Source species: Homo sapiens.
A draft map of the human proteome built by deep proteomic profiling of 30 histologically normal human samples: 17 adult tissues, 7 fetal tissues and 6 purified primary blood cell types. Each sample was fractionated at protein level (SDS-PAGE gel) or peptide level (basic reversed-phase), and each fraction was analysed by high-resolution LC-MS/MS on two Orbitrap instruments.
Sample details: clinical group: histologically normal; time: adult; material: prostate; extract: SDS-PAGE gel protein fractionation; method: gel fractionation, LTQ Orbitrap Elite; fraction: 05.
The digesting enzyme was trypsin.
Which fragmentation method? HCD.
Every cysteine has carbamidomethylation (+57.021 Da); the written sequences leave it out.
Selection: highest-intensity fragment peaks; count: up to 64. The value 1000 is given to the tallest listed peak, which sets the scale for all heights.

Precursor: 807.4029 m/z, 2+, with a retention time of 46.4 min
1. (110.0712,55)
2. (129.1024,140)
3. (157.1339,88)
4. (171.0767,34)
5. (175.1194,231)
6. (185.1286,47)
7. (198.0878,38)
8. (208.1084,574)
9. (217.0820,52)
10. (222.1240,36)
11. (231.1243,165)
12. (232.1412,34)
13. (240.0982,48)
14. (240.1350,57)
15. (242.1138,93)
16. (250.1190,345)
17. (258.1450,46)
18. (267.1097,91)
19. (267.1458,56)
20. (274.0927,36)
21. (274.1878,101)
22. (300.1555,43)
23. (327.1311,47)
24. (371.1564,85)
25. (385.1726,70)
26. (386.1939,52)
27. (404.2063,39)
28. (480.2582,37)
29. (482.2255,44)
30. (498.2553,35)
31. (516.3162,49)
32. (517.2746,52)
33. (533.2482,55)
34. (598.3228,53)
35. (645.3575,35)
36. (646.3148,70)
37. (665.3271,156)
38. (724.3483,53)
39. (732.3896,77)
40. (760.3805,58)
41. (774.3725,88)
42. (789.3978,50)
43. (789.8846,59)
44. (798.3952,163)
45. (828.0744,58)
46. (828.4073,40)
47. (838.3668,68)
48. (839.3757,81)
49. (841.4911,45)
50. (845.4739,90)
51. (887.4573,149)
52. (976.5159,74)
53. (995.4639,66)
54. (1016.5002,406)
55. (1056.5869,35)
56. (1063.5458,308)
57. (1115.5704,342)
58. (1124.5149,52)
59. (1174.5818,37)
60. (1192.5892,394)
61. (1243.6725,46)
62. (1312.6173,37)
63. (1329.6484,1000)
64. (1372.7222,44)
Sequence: [+42.0106]-NKHESMISELEVR [very high]
Modifications: acetylation on the N-terminus | Calculated mass: 1612.7879 Da | Precursor mass error: +2.1 ppm | Protein's organism: Homo sapiens
Peaks accounted for:
110.0712: imm. H
175.1194: y1
217.0820: internal ES
267.1097: internal HE
267.1458: b2-H2O
274.1878: y2
385.1726: b6²⁺
404.2063: b3-H2O
516.3162: y4
533.2482: b4-H2O
645.3575: y5
665.3271: y11²⁺
732.3896: y6
798.3952: prec-H2O²⁺
845.4739: y7
976.5159: y8
1063.5458: y9
1174.5818: y10-H2O
1192.5892: y10
1312.6173: y11-NH3
1329.6484: y11